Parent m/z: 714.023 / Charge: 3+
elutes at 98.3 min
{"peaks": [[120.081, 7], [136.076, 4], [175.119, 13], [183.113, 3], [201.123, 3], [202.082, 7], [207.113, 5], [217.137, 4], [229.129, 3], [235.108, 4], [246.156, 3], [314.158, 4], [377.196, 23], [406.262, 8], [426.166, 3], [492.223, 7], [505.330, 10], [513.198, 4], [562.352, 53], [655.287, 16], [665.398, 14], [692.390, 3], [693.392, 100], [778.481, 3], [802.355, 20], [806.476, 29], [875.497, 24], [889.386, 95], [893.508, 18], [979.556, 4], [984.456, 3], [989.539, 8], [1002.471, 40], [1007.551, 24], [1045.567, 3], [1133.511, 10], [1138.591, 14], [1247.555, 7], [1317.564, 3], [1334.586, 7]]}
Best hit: [TMTpro]-TVGMLSNMISFYDMAR
Confidence: confident
Explained intensity: 98% | Backbone bonds with an ion: 15 of 15 | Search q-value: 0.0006 | Protein: V-type proton ATPase catalytic subunit A (Atp6v1a, A0A1W2Q641) | Protein positions: 583-598 | Observed mass: 2139.047 Da | Order not fixed by the main ion series: none
Peak assignments:
mz,ion
175.119,y1+
246.156,y2+
377.196,y3+
492.223,y4+
655.287,y5+
802.355,y6+
889.386,y7+
1002.471,y8+
1133.511,y9+
1247.555,y10+
1334.586,y11+
406.262,b1+
505.330,b2+
562.352,b3+
693.392,b4+
806.476,b5+
893.508,b6+
1007.551,b7+
1138.591,b8+
229.129,y2-NH3+
984.456,y8-H2O+
1317.564,y11-NH3+
875.497,b6-H2O+
989.539,b7-H2O+
665.398,a4+
778.481,a5+
979.556,a7+
183.113,int. LS-H2O
201.123,int. LS
202.082,int. SN
207.113,int. SF-CO
235.108,int. SF
426.166,int. FYD
513.198,int. SFYD
120.081,imm(F)
136.076,imm(Y)

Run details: The sample derives from Rattus norvegicus. Sample details: material: hippocampus; time: aged (70 weeks old at start); tmt mix: ethanol gavage and water gavage rats; fraction: 19. Enzyme used for proteolysis: trypsin. The mass spectrometer was Q Exactive HF.